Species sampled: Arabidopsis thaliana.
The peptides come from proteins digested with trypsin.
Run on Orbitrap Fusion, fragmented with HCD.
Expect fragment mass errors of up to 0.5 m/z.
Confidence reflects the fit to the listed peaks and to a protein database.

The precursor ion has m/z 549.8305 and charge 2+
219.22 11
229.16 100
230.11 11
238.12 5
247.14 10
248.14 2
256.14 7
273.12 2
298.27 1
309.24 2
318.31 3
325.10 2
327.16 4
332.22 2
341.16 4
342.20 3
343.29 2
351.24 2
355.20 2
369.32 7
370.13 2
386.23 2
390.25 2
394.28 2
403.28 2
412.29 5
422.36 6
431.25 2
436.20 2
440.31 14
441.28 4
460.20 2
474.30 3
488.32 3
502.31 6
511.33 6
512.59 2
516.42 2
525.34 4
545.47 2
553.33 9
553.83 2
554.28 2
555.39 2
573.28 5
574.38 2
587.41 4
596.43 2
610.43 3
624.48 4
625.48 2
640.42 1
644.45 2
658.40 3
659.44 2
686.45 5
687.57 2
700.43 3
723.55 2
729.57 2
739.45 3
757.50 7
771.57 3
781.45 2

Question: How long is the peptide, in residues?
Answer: Peptide length = 11 residues.

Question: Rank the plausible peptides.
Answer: FVAPSAIALPL
Match confidence: confident, 99%
Could also be: none found

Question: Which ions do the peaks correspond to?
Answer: y2 at 229.16 | b2 at 247.14 | b3 at 318.31 | b5 at 502.31 | b6 at 573.28 | b7 at 686.45 | b8 at 757.50 | b8-H2O at 739.45 | a2 at 219.22 | a5 at 474.30 | a7 at 658.40 | b6 isotope at 574.38 | b7 isotope at 687.57